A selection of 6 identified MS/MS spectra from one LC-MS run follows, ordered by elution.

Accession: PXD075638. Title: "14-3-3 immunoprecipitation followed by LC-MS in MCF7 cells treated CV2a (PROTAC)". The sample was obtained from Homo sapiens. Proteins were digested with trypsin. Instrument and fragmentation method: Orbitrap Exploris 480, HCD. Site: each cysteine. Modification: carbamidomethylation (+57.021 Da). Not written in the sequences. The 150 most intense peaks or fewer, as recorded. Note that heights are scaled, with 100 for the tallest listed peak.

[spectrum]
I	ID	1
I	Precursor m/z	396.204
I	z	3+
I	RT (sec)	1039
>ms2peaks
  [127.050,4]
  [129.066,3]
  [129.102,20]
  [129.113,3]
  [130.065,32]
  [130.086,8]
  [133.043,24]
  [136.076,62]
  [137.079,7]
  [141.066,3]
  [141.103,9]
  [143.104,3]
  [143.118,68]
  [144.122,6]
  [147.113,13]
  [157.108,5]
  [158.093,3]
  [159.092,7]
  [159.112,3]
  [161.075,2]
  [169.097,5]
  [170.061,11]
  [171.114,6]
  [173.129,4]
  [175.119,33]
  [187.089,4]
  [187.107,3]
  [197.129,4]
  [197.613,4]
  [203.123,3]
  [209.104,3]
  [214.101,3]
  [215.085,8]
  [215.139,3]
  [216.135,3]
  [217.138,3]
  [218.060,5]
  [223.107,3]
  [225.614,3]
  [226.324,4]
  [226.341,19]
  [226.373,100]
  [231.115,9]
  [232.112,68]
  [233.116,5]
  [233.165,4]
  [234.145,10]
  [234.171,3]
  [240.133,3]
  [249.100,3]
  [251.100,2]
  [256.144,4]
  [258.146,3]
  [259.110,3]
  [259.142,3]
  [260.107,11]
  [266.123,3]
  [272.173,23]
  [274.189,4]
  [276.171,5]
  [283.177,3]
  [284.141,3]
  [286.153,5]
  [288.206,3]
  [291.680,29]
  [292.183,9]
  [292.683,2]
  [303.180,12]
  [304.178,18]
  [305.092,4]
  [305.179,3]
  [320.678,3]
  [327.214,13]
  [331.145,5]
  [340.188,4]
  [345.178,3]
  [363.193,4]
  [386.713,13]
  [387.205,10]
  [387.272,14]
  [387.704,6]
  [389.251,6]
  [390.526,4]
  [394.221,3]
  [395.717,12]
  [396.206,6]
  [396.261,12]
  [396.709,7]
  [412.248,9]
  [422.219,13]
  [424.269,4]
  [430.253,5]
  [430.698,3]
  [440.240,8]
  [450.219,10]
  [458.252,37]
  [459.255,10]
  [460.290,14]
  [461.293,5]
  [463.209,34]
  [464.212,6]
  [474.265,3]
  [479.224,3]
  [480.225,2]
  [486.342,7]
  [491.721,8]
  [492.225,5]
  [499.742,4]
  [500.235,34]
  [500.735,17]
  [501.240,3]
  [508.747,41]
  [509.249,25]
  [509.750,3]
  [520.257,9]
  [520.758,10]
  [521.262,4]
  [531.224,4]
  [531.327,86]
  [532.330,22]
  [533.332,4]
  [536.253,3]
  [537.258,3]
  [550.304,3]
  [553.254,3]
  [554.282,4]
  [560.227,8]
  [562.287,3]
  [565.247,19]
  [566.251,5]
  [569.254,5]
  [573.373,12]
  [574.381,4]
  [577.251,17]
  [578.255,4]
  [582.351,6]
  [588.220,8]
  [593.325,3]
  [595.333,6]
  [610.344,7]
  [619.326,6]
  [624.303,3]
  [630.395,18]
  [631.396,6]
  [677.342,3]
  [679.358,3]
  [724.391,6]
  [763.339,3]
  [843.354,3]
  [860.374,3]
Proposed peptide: GIRPWNCQR (strong, 90%)
PTMs: only the fixed ones
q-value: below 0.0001
Peak identities:
imm R 129.113
imm C(cam) 133.043
a2 143.118
a2 isotope 144.122
y1-H2O 157.108
y1-NH3 158.093
imm W 159.092
b2 171.114
y1 175.119
y3++ 232.112
y2-NH3 286.153
y2 303.180
b3 327.214
prec-NH3+++ 390.526
prec+++ 396.206
b4 424.269
y6++ 430.698
int. RPW 440.240
y3 463.209
y3 isotope 464.212
y7-NH3++ 500.235
y7-NH3++ isotope 500.735
y7-NH3++ 2nd isotope 501.240
y7++ 508.747
y7++ isotope 509.249
y7++ 2nd isotope 509.750
int. RPWN 554.282
y4-NH3 560.227
y4 577.251
y4 isotope 578.255
a5 582.351
b5-NH3 593.325
b5 610.344
b6 724.391
y5 763.339
y6-NH3 843.354
y6 860.374

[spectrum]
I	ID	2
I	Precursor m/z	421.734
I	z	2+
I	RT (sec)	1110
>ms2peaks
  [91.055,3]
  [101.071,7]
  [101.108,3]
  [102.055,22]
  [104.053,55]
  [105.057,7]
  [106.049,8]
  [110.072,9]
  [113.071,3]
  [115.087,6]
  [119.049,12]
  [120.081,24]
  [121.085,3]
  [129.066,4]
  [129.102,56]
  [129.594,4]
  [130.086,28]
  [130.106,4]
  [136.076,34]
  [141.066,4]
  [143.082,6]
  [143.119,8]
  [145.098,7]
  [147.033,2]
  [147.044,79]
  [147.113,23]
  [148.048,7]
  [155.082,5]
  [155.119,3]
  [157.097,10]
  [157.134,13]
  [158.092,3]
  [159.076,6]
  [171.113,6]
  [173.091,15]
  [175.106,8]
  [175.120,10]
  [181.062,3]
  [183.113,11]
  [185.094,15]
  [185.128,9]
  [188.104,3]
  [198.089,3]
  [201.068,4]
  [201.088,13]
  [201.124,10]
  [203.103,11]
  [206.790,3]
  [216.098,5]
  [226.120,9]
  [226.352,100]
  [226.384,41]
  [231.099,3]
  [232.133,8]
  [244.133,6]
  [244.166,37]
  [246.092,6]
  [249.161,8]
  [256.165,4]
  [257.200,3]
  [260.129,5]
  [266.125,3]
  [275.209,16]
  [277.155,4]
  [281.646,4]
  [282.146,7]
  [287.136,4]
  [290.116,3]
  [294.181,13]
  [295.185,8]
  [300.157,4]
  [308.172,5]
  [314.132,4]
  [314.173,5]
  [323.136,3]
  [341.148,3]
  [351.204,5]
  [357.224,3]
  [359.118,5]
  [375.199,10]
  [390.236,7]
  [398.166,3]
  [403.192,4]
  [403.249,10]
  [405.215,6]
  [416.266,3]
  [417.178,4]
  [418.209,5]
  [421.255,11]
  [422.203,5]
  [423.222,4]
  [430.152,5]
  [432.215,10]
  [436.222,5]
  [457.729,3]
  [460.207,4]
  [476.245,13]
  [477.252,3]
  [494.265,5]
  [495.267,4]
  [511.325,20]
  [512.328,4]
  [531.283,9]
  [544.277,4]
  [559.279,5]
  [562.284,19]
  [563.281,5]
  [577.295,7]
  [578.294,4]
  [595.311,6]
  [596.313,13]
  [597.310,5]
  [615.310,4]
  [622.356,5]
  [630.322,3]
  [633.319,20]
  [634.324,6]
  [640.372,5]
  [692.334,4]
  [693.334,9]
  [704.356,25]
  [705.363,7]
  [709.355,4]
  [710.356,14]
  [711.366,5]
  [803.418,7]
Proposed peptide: TTEPGIPK (strong, 90%)
PTMs: none
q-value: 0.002
Peak identities:
imm K 101.108
imm E 102.055
y1-H2O 129.102
y1-NH3 130.086
y1-H2O isotope 130.106
y1 147.113
a2 175.106
b2-H2O 185.094
b2 203.103
y2 244.166
y5++ 256.165
b3-H2O 314.132
y5 511.325
y5 isotope 512.328
y6-H2O 622.356
y6 640.372

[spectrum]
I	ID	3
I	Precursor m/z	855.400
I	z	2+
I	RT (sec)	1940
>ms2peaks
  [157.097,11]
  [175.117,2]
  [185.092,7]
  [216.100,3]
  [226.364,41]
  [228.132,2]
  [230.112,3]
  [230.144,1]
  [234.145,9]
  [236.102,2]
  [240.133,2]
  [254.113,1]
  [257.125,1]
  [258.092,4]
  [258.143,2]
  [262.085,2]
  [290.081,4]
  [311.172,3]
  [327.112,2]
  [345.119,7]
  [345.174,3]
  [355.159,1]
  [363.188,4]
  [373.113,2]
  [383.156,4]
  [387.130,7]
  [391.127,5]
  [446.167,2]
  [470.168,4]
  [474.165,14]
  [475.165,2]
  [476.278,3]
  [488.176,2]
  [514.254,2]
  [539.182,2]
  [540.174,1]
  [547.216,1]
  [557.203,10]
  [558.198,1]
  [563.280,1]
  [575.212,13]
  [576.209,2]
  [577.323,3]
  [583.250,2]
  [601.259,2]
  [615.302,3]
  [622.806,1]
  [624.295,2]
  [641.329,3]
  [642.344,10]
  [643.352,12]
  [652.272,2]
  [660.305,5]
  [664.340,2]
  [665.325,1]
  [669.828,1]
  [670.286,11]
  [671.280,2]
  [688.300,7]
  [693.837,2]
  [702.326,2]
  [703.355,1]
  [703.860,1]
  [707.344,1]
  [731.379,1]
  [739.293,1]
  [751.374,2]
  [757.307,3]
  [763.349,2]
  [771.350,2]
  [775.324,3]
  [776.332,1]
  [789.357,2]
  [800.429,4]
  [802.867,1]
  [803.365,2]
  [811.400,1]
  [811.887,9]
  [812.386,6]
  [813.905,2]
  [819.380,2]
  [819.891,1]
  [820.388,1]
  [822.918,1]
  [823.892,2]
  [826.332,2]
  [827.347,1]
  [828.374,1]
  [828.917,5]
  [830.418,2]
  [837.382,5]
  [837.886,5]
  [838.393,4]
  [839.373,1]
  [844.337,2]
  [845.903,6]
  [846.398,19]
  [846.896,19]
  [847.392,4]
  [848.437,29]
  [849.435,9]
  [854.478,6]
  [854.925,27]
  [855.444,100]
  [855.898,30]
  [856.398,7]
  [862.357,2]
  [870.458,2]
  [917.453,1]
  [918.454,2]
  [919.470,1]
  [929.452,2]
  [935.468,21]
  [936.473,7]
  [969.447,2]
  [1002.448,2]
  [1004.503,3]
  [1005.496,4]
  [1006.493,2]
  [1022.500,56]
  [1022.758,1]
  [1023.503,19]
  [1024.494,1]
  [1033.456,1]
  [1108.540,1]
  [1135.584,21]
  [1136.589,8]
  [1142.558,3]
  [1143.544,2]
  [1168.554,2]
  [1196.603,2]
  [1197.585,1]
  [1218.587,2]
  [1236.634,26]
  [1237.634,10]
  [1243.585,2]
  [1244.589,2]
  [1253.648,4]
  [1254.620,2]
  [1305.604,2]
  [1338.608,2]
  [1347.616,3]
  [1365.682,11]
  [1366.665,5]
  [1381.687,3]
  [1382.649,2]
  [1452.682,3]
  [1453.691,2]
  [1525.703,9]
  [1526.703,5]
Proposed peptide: SPCETISSPSSTLESK (very strong, 99%)
PTMs: only the fixed ones
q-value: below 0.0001
Peak identities:
a2 157.097
b2 185.092
y2 234.145
int. PC 258.092
int. CE-CO 262.085
int. CE 290.081
b3-H2O 327.112
b3 345.119
y3-H2O 345.174
y3 363.188
int. CET 391.127
b4 474.165
b4 isotope 475.165
y4 476.278
a5 547.216
b5-H2O 557.203
b5 575.212
y5 577.323
int. PSSTLE 615.302
a6 660.305
y6 664.340
b6-H2O 670.286
b6 688.300
y7 751.374
b7-H2O 757.307
y14++ 763.349
b7 775.324
b7 isotope 776.332
y15-H2O++ 802.867
y15-NH3++ 803.365
y15++ 811.887
y15++ isotope 812.386
y8-H2O 830.418
b8-H2O 844.337
prec-H2O++ 846.398
prec-H2O++ isotope 846.896
prec-H2O++ 2nd isotope 847.392
y8 848.437
y8 isotope 849.435
b8 862.357
y9-H2O 917.453
y9-NH3 918.454
y9 935.468
y9 isotope 936.473
y10-H2O 1004.503
y10 1022.500
y10 isotope 1023.503
y11 1135.584
y11 isotope 1136.589
y12 1236.634
y12 isotope 1237.634
b13 1347.616
y13 1365.682
y14 1525.703
y14 isotope 1526.703

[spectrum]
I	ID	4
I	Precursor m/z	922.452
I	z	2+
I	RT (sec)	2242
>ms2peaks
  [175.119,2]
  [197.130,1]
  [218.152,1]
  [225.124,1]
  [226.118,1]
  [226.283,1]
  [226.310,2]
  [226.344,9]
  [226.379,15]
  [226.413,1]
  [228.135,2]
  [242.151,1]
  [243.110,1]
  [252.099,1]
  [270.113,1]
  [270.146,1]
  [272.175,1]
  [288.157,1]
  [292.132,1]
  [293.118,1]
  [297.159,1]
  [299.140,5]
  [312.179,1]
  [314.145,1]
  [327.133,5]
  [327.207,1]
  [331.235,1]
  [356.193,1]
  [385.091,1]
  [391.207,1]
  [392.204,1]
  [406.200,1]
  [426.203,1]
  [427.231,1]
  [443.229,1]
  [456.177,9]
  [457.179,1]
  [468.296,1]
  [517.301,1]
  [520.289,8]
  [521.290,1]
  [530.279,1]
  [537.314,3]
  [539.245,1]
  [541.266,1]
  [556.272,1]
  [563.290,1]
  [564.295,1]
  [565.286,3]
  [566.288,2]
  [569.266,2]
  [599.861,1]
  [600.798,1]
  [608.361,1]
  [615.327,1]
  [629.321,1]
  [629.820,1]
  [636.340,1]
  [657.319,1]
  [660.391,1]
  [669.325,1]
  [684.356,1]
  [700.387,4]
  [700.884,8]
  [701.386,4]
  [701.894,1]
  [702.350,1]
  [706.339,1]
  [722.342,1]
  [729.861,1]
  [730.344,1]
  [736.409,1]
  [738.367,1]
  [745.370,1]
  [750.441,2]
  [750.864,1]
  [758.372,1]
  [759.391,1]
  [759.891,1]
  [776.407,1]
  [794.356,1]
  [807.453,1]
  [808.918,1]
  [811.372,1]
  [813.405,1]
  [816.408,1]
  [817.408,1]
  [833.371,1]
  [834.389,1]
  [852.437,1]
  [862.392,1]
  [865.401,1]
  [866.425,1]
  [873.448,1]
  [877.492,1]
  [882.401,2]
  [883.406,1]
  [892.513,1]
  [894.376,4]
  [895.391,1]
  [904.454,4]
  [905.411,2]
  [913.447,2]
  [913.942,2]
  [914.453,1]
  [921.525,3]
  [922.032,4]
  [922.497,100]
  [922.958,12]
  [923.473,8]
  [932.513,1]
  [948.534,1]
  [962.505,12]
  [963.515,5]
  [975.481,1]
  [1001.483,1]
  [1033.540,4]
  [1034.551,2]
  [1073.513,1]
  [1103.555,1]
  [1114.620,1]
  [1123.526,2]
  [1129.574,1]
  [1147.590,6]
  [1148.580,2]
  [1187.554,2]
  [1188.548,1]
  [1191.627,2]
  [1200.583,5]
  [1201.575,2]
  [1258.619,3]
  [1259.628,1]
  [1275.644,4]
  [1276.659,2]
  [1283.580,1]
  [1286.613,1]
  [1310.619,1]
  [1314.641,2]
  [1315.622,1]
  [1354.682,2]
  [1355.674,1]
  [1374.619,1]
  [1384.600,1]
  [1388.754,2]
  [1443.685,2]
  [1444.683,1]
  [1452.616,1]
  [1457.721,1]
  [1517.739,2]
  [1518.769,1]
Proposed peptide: STVIENPGALCSPQSQR (strong, 90%)
PTMs: only the fixed ones
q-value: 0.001
Peak identities:
y1 175.119
b3-H2O 270.146
b3 288.157
b5 530.279
y11++ 600.798
y5 615.327
y6-H2O 684.356
y6 702.350
y13++ 722.342
y7 862.392
prec-H2O++ 913.447
prec-H2O++ isotope 913.942
y8 975.481
y10 1103.555
y11 1200.583
y12 1314.641
y13 1443.685
y13 isotope 1444.683

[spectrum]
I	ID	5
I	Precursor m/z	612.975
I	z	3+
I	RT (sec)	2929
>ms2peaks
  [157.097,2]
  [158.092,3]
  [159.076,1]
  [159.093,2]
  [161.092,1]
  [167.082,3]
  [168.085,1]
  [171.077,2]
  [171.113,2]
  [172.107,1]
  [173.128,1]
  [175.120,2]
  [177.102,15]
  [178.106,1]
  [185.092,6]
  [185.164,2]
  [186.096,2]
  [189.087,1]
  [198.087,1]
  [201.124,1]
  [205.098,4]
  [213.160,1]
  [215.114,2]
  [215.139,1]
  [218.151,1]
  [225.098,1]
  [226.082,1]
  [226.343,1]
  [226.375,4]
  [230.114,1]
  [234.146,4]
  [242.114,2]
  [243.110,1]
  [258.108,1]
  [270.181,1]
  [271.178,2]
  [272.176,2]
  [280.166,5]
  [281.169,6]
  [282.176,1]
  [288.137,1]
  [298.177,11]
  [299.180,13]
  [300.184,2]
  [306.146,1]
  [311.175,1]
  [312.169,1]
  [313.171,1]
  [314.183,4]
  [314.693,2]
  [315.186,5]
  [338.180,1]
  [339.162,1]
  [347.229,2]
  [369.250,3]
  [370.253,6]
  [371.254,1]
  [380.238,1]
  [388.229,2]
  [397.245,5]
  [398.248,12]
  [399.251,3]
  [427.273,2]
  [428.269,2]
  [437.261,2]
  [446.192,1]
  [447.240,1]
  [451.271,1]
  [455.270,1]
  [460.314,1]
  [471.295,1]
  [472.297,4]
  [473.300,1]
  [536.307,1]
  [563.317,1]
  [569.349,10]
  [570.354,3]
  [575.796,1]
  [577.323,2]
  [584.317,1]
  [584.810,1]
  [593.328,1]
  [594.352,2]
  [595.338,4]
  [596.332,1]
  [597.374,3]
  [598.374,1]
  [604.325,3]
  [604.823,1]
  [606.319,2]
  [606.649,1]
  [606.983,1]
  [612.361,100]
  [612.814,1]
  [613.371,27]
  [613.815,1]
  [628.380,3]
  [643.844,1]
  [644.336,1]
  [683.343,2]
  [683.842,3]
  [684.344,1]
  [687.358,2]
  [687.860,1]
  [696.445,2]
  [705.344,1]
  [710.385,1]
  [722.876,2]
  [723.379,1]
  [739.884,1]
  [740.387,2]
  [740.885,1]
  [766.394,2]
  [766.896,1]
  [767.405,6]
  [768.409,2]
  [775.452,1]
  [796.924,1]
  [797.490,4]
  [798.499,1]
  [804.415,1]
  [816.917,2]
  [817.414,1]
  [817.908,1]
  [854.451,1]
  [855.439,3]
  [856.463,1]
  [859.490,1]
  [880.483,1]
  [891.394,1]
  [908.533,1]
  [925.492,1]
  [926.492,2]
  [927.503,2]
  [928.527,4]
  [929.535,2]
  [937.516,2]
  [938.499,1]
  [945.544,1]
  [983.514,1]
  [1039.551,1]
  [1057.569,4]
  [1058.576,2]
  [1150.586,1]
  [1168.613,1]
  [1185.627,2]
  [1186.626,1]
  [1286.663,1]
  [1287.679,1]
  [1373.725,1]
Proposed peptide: GFTSASTQEMTVHLLSK (very strong, 99%)
PTMs: none
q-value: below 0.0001
Peak identities:
a2 177.102
a2 isotope 178.106
b2 205.098
y2 234.146
b3-H2O 288.137
b3 306.146
int. TVH 338.180
y3 347.229
int. STQE 446.192
int. TVHL 451.271
y4 460.314
y10-H2O++ 584.317
y10-NH3++ 584.810
y10++ 593.328
y5 597.374
y5 isotope 598.374
y11++ 643.844
y12++ 687.358
y12++ isotope 687.860
y6 696.445
y13++ 722.876
y13++ isotope 723.379
y14++ 766.394
y14++ isotope 766.896
y7 797.490
y7 isotope 798.499
y15++ 816.917
y15++ isotope 817.414
y15++ 2nd isotope 817.908
b9-H2O 891.394
y8 928.527
y8 isotope 929.535
y9-H2O 1039.551
y9 1057.569
y9 isotope 1058.576
y10-NH3 1168.613
y10 1185.627
y10 isotope 1186.626
y11 1286.663
y12 1373.725

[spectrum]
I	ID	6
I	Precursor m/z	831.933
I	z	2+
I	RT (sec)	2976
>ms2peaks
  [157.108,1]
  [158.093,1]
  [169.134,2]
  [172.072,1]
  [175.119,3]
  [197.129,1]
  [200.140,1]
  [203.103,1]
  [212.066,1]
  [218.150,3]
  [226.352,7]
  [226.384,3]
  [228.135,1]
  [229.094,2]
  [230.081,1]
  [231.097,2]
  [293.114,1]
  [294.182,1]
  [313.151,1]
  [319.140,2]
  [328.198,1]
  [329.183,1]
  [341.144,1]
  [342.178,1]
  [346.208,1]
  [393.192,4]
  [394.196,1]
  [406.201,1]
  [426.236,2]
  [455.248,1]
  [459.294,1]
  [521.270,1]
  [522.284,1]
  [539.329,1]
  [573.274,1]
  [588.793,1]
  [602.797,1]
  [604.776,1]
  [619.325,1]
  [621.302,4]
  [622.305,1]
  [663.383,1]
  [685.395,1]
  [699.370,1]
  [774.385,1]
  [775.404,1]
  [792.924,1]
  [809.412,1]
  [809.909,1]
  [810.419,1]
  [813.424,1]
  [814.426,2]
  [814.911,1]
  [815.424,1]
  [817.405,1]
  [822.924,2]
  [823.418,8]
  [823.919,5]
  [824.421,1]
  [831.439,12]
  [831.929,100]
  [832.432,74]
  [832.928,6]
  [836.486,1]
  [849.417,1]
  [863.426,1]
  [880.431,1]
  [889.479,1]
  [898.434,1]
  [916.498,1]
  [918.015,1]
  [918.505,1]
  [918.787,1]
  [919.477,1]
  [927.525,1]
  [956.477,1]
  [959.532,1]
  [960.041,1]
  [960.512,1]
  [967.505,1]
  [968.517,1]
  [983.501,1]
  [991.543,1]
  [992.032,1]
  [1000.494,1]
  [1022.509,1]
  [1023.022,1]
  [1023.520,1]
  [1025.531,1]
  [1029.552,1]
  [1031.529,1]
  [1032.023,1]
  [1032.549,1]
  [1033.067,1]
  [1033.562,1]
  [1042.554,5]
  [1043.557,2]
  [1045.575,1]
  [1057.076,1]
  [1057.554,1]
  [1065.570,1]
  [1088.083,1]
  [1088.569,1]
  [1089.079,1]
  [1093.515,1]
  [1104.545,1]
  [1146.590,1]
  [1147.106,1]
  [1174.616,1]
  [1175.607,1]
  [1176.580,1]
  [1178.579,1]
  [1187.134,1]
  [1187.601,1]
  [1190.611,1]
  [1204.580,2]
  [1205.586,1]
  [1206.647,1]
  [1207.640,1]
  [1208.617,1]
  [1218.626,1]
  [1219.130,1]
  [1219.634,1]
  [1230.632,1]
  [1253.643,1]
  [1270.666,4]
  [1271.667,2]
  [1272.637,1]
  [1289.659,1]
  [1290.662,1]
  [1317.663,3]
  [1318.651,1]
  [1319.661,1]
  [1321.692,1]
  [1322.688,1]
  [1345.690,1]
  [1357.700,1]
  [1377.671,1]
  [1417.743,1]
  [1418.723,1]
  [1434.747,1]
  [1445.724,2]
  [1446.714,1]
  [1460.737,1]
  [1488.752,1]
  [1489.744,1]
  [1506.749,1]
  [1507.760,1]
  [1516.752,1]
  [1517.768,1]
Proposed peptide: NNLFERPEGFLQAK (very strong, 99%)
PTMs: none
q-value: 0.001
Peak identities:
y2-H2O 200.140
b2-NH3 212.066
y2 218.150
b2 229.094
y3-H2O 328.198
y3-NH3 329.183
b3 342.178
y3 346.208
y4 459.294
b10++ 602.797
y6 663.383
b6 774.385
y7-NH3 775.404
prec-H2O++ 822.924
prec-NH3++ 823.418
prec-NH3++ isotope 823.919
prec-NH3++ 2nd isotope 824.421
prec++ 831.929
prec++ isotope 832.432
prec++ 2nd isotope 832.928
y8 889.479
b8 1000.494
y9 1045.575
y10 1174.616
a10 1176.580
b10 1204.580
b10 isotope 1205.586
a11 1289.659
a11 isotope 1290.662
b11 1317.663
y11 1321.692
y11 isotope 1322.688
y12-NH3 1417.743
b12 1445.724
a13 1488.752
a13 isotope 1489.744
b13 1516.752
b13 isotope 1517.768